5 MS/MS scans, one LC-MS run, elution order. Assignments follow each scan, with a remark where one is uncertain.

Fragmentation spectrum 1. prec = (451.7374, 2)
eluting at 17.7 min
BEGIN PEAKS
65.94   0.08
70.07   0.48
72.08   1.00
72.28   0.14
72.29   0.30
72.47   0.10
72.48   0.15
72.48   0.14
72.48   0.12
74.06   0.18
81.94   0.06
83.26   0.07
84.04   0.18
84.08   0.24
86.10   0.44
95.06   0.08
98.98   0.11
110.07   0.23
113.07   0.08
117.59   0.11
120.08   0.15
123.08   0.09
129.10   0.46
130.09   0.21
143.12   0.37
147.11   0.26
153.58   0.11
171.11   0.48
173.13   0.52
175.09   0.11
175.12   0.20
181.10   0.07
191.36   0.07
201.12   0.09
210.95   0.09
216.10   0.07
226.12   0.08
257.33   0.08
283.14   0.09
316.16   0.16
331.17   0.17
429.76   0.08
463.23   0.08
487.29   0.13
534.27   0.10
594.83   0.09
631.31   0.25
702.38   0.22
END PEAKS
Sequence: SLAFPDPR
Chance of being right: 30%
Other candidates: none of these, 70%
What each peak is: 173.13 a2, 70.07 imm. P, 86.10 imm. L/I, 631.31 b6, 175.12 y1, 316.16 y5²⁺, 120.08 imm. F, 201.12 b2

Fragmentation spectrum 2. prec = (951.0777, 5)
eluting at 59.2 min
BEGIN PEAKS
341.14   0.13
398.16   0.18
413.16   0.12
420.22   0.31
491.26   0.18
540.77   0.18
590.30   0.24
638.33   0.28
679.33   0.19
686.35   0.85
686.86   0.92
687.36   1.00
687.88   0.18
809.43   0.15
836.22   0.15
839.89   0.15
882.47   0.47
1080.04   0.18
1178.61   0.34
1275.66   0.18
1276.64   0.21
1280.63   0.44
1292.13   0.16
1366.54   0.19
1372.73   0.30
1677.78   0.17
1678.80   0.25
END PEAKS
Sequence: none found

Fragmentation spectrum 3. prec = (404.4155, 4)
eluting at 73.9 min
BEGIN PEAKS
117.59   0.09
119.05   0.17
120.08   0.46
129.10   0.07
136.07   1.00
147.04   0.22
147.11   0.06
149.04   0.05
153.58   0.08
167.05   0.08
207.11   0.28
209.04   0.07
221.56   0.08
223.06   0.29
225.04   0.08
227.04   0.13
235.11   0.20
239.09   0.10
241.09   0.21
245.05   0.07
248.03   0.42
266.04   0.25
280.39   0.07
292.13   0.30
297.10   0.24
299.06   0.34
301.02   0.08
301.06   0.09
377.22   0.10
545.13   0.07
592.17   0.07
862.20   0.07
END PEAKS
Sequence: unknown

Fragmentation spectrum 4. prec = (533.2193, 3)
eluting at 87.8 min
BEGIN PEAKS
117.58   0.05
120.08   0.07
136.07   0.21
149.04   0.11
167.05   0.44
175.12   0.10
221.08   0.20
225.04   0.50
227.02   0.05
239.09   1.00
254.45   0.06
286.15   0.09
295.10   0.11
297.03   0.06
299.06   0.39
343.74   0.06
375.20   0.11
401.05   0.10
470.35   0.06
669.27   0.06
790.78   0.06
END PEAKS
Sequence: no confident match

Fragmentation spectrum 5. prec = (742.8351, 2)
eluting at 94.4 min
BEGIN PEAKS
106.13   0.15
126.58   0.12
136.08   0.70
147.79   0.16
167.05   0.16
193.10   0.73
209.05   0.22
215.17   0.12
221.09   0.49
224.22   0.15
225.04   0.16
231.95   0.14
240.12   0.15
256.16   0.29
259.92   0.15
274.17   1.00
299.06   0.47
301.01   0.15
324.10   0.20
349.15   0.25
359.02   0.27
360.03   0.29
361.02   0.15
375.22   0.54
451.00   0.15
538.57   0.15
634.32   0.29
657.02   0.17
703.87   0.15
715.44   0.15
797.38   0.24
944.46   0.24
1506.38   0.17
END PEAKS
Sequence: unassigned

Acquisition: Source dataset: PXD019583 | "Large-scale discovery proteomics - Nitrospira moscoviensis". The sample is from Nitrospira moscoviensis. Conditions of this sample: run type: fraction series; strain: M-1; genome: NZ_CP011801.1; material: cells; medium: NOB mineral salts medium with nitrite; setting: membrane bioreactor, steady state; extract: soluble protein fraction, high pH reversed-phase fractionated; fraction: high pH fraction 4. The protein sample was treated with trypsin for digestion. What were the spectra measured on? Q Exactive.